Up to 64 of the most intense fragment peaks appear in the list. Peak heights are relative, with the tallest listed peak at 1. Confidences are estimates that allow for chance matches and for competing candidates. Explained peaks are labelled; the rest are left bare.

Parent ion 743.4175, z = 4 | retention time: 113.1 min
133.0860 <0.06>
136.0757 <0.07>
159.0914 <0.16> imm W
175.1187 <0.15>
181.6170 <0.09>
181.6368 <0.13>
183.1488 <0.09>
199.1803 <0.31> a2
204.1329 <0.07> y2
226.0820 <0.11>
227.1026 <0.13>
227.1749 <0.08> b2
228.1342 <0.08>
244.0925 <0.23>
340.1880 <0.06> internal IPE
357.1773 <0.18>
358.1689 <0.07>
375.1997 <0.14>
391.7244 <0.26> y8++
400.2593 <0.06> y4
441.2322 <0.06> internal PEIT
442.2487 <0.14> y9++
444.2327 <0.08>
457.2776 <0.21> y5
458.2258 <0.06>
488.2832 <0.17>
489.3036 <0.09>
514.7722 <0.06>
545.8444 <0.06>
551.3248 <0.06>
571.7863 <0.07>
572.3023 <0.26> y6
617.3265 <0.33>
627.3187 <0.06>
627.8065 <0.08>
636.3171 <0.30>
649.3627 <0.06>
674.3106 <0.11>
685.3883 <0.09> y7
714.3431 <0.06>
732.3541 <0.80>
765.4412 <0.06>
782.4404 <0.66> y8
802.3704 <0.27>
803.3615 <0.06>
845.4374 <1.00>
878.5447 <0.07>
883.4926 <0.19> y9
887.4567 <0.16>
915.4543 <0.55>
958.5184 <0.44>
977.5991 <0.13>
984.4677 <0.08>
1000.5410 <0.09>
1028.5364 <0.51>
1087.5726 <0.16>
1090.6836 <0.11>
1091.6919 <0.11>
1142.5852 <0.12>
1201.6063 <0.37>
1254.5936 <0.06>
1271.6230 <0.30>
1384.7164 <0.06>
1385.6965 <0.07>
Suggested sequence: LIPEITKPVLVLWGDQDGLTPLDGPVGK (highly likely)
Mods: none
Calculated monoisotopic mass: 2969.6478 Da
Precursor error: -2.3 ppm
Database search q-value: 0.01
Measured neutral mass: 2969.641 Da

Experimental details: The analysed material came from Arabidopsis thaliana. Conditions of this sample: genotype: DCS3 overexpression (HA tag); treatment: immunoprecipitation bait DCS3 (HA tag). Proteolytic enzyme: trypsin. Mass spectrometer: Orbitrap Fusion. Fragmentation method: HCD.